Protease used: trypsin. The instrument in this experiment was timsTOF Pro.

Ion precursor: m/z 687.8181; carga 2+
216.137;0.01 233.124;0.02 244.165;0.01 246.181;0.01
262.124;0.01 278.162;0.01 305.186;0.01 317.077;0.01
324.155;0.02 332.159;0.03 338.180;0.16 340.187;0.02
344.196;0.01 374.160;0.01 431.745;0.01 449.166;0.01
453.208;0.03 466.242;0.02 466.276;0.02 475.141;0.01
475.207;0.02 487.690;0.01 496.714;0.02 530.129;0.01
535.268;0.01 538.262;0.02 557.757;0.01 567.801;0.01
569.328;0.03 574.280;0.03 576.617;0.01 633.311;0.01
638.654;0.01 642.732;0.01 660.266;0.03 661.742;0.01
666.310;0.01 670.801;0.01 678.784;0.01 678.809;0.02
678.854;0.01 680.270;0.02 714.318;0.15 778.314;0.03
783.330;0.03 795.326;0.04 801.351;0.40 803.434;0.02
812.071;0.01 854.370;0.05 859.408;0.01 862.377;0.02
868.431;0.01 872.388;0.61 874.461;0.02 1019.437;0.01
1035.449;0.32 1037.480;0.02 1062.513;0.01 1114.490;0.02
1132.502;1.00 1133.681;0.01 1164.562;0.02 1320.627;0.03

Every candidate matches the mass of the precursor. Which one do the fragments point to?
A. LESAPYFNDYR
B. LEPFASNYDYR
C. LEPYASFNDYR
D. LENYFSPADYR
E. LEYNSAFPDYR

Answer: C

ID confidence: 99%
Peak annotations: [(1132.50, "y9"), (872.39, "y7"), (801.35, "y6"), (1035.45, "y8"), (338.18, "y2"), (714.32, "y5"), (854.37, "y7-H2O"), (332.16, "PYA internal"), (453.21, "y3"), (574.28, "b5"), (678.81, "prec-H2O++"), (340.19, "b3"), (1114.49, "y9-H2O"), (1019.44, "b9-H2O")]